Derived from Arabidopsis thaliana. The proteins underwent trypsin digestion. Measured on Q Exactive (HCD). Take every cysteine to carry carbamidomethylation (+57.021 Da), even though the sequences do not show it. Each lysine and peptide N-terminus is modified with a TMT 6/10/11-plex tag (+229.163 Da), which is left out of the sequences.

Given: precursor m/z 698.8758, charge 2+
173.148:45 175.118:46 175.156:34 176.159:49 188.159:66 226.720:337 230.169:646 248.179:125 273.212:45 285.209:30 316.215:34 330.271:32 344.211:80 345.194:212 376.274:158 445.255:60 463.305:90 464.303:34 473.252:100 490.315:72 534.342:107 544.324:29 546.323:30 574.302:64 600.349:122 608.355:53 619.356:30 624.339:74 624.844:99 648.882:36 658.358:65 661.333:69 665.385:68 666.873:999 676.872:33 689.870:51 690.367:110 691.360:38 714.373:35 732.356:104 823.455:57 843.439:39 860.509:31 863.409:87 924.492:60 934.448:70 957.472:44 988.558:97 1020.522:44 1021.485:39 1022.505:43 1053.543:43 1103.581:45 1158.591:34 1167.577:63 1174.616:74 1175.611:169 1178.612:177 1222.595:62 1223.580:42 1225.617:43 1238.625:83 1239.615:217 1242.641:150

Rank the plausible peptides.
  NETSAMASK, 99%

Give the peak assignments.
230.169 is whole tag; 316.215 is a1; 344.211 is b1; 376.274 is y1; 445.255 is a2; 463.305 is y2; 464.303 is y2 iso1; 473.252 is b2; 534.342 is y3; 574.302 is b3; 661.333 is b4; 665.385 is y4; 689.870 is prec-H2O^2; 690.367 is prec-NH3^2; 823.455 is y6; 863.409 is b6; 924.492 is y7; 934.448 is b7; 1021.485 is b8; 1022.505 is b8 iso1; 1053.543 is y8